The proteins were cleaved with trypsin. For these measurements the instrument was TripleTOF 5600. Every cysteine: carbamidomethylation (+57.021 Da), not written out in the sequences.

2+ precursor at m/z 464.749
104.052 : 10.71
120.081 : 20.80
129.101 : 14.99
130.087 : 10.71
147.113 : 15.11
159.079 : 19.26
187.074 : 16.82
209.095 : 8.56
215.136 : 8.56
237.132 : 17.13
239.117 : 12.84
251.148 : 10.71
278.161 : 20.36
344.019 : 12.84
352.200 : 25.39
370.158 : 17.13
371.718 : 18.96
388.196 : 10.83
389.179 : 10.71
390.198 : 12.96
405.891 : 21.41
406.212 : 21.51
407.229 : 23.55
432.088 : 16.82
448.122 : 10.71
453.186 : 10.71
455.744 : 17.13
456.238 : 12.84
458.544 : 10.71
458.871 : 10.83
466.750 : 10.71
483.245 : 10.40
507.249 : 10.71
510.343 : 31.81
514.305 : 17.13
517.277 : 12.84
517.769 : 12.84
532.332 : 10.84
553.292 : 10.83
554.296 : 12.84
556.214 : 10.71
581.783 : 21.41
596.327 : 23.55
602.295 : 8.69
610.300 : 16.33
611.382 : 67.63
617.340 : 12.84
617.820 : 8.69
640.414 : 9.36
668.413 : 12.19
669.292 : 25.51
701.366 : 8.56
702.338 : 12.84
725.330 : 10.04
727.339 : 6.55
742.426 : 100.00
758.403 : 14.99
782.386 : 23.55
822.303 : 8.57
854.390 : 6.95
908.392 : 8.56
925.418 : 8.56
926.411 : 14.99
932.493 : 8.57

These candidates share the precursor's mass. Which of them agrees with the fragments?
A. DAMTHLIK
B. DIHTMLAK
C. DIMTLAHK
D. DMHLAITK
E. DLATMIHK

DAMTHLIK, candidate A. Match counts for b and y ions: 10 for A, 3 for B, 3 for C, 3 for D and 3 for E.

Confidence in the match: very strong
Fragment matches: imm M = 104.052; y1-H2O = 129.101; y1-NH3 = 130.087; y1 = 147.113; a2 = 159.079; b2 = 187.074; int. THL = 352.200; y6++ = 371.718; y7++ = 407.229; p-H2O++ = 455.744; p-NH3++ = 456.238; y4 = 510.343; b5 = 556.214; y5 = 611.382; b6 = 669.292; y6 = 742.426; b7 = 782.386